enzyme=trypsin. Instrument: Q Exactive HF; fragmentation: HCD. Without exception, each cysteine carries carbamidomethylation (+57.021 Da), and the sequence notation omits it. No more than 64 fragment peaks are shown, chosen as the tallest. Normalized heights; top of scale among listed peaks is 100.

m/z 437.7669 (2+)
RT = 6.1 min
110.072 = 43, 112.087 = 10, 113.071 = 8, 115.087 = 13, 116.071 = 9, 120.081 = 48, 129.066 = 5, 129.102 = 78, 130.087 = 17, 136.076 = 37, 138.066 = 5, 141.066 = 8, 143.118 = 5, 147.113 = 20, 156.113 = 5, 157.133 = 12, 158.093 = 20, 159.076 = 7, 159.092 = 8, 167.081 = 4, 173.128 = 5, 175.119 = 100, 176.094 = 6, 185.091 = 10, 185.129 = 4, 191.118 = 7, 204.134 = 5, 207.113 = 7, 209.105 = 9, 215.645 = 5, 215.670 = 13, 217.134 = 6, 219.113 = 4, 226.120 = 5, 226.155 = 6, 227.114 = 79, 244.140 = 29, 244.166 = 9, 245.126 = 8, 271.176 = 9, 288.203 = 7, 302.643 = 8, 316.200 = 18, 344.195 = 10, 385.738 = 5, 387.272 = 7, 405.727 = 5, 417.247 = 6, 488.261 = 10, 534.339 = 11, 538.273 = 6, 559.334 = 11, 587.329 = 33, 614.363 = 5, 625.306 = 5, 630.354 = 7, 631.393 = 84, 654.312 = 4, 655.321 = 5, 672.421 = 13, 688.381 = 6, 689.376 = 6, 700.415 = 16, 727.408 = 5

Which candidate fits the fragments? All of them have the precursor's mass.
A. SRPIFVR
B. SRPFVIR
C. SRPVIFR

Best fit: B

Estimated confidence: 0.98
Labelled peaks:
175.119 → y1
631.393 → y5
227.114 → b2-NH3
120.081 → imm F
587.329 → b5
244.140 → b2
158.093 → y1-NH3
316.200 → y5++
700.415 → b6
672.421 → a6
559.334 → a5
534.339 → y4
344.195 → int PFV
488.261 → b4
112.087 → imm R-NH3
271.176 → y2-NH3
245.126 → int PF
387.272 → y3
288.203 → y2
217.134 → int PF-CO
385.738 → y6-NH3++
614.363 → y5-NH3